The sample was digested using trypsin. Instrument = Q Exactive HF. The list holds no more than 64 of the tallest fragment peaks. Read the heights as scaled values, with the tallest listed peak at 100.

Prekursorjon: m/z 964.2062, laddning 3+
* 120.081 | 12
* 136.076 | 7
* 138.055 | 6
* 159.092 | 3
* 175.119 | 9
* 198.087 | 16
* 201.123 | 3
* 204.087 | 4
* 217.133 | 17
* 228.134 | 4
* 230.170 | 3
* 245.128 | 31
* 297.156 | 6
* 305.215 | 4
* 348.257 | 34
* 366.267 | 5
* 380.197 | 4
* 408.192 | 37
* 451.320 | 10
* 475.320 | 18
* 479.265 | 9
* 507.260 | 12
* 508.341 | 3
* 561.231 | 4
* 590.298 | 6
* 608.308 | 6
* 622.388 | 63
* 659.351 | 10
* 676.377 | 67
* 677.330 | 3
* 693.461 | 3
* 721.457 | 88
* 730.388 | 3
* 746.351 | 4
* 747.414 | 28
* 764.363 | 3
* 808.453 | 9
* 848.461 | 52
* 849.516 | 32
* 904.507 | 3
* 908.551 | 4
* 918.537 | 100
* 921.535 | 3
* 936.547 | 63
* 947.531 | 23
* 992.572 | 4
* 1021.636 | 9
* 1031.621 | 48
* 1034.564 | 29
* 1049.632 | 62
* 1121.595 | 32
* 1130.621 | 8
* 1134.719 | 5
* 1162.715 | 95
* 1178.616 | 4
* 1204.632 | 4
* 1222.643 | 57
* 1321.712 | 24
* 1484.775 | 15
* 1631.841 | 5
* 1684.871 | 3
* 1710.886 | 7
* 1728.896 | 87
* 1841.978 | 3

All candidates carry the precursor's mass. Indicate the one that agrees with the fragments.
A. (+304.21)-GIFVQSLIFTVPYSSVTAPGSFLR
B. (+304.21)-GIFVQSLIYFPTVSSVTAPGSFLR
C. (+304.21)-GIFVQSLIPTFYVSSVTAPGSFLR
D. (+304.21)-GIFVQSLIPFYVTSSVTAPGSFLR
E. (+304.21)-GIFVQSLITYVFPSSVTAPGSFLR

Answer: D

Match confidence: 99%
Fragment ions: immonium F at 120.081 | immonium Y at 136.076 | y1 at 175.119 | int(SL) at 201.123 | int(PF-CO) at 217.133 | int(VQ) at 228.134 | int(PF) at 245.128 | cleaved tag at 305.215 | int(PFY) at 408.192 | b2 at 475.320 | int(PFYV) at 507.260 | int(PFYVT) at 608.308 | b3 at 622.388 | y6-NH3 at 659.351 | y6 at 676.377 | a4 at 693.461 | b4 at 721.457 | y7-NH3 at 730.388 | y7 at 747.414 | y8 at 848.461 | b5 at 849.516 | a6 at 908.551 | b6-H2O at 918.537 | b6 at 936.547 | y9 at 947.531 | a7 at 1021.636 | b7-H2O at 1031.621 | y10 at 1034.564 | b7 at 1049.632 | y11 at 1121.595 | a8 at 1134.719 | b8 at 1162.715 | y12-H2O at 1204.632 | y12 at 1222.643 | y13 at 1321.712 | y14 at 1484.775 | y15 at 1631.841 | y16-H2O at 1710.886 | y16 at 1728.896 | y17 at 1841.978